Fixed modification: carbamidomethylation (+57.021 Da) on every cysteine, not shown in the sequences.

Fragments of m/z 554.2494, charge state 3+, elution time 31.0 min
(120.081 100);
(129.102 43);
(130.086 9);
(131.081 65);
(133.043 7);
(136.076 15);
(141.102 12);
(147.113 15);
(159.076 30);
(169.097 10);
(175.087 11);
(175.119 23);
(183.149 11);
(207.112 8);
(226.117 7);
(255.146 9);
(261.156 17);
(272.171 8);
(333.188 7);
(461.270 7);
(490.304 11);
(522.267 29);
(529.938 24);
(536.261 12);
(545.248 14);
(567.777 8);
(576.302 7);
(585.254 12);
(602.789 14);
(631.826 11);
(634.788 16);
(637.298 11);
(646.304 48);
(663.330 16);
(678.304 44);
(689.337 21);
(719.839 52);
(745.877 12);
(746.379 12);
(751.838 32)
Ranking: {"SAFSVM(+15.99)RNDDSYPR": 0.99}
Modifications: oxidation on M6
Bonds covered: 8 of 13
Protein: Complement C1q A chain (LOC127371330, A0A8C4GNB7)
Species: Dicentrarchus labrax
Observed mass: 1659.726 Da
Peak labels: 175.119 is y1 +R, 272.171 is y2 +P, 522.267 is y4 +SY, 637.298 is y5 +D, 585.254 is y9++, 634.788 is y10++ +V, 678.304 is y11++ +S, 751.838 is y12++ +F, 159.076 is b2 +SA, 255.146 is y2-NH3, 602.789 is y10-CH4SO++, 646.304 is y11-CH4SO++, 719.839 is y12-CH4SO++, 131.081 is a2, 120.081 is immonium F, 136.076 is immonium Y

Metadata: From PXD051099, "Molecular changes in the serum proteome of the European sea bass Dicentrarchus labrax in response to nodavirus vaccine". Organism: Dicentrarchus labrax. The sample: material: blood serum. Proteolysis was carried out with trypsin. Measured on Orbitrap Exploris 480.